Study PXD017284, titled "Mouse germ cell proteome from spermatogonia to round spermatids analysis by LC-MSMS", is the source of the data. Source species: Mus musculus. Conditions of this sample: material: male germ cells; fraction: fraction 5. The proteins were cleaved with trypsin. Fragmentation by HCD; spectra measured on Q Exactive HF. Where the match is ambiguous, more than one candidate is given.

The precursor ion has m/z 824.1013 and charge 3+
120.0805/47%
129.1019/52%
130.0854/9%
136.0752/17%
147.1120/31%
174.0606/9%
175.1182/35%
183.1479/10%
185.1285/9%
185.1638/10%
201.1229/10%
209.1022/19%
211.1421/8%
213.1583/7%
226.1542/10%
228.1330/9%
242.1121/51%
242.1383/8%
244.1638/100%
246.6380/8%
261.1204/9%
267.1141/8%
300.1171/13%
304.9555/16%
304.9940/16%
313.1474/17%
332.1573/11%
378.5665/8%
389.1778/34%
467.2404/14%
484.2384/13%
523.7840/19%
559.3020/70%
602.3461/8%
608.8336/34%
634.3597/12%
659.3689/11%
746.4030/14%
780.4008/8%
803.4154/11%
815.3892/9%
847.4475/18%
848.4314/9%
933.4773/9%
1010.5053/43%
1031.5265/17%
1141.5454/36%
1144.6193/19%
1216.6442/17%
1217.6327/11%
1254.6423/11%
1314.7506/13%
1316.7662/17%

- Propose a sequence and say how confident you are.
  AHSKPLPSDIAVIMYTSGSTGIPK (prob. 0.99)

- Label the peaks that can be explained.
  244.1638 → y2
559.3020 → b11++
129.1019 → y1-H2O
1010.5053 → y10
1141.5454 → y11
608.8336 → b12++
147.1120 → y1
523.7840 → b10++
209.1022 → b2
847.4475 → y9
136.0752 → imm(Y)
1216.6442 → b12
746.4030 → y8
467.2404 → b9++
300.1171 → PSD internal
484.2384 → PSDIA internal
634.3597 → b6
659.3689 → y7
803.4154 → b15-H2O++
1254.6423 → y12
226.1542 → y2-H2O
183.1479 → PL-CO internal
185.1638 → VI-CO internal
933.4773 → b9
185.1285 → IA internal
130.0854 → y1-NH3
211.1421 → PL internal
602.3461 → y6
213.1583 → VI internal

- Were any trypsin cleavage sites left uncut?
  No missed cleavages.